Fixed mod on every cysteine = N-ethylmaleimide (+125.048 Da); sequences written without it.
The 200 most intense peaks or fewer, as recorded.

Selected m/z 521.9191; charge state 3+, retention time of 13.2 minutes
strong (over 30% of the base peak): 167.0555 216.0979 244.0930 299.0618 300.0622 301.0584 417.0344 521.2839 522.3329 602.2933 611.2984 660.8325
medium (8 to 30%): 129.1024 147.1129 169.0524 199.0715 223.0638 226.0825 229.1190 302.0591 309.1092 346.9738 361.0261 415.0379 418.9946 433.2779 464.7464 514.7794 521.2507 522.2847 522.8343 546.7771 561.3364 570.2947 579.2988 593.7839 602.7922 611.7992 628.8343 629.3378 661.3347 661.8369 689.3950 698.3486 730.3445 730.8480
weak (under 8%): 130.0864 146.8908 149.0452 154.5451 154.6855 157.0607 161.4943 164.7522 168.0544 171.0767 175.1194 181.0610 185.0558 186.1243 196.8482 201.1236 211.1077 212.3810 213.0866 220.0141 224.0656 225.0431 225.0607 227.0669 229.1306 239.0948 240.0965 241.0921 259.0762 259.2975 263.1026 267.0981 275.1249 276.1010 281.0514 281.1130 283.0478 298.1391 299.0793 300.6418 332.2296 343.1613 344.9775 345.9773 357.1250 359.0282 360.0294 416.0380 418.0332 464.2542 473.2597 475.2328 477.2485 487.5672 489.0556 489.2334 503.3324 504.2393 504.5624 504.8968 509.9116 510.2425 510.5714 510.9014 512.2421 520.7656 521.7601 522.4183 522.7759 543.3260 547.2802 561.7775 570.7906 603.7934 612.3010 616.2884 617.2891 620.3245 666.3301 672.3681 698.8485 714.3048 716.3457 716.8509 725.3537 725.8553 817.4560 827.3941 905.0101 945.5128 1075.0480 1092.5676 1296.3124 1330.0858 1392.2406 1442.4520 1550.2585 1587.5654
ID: NEVEM(+15.99)QQQQTGKK (almost certain)
Elemental formula: C62H106N20O25S | Calculated mass: 1562.7359 Da | Precursor error: -0.3 ppm | Intensity explained: 36% | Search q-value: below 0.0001 | Source protein: Anillin (scra, Q9V4P1) | Precursor neutral mass: 1562.735 Da | Order not fixed by the main ion series: G11-K12
Assigned peaks: 660.8325 y_11(2+), 611.2984 y_10(2+), 216.0979 a_2, 602.2933 y_10-H2O(2+), 244.0930 b_2, 546.7771 y_9(2+), 661.3347 y_11(2+)+i, 129.1024 y_1-H2O, 611.7992 y_10(2+)+i, 628.8343 y_11-CH4SO(2+), 147.1129 y_1, 226.0825 b_2-H2O, 602.7922 y_10-H2O(2+)+i, 661.8369 y_11(2+)+2i, 629.3378 y_11-CH4SO(2+)+i, 579.2988 y_10-CH4SO(2+), 689.3950 y_6, 514.7794 y_9-CH4SO(2+), 433.2779 y_4, 561.3364 y_5, 464.7464 y_8-NH3(2+), 332.2296 y_3, 945.5128 y_8, 547.2802 y_9(2+)+i, 725.3537 y_12(2+), 817.4560 y_7, 473.2597 y_8(2+), 130.0864 y_1-NH3, 343.1613 b_3, 725.8553 y_12(2+)+i, 716.3457 y_12-H2O(2+), 672.3681 y_6-NH3, 464.2542 y_8-H2O(2+), 716.8509 y_12-H2O(2+)+i, 227.0669 b_2-NH3, 612.3010 y_10(2+)+2i, 543.3260 y_5-H2O

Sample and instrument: The sample was taken from Drosophila melanogaster. Conditions of this sample: strain: S2R+; material: cells; genotype: control knockdown (lacZ dsRNA). The enzyme used for digestion was trypsin. The instrument in this experiment was Q Exactive Plus; ions were fragmented by HCD.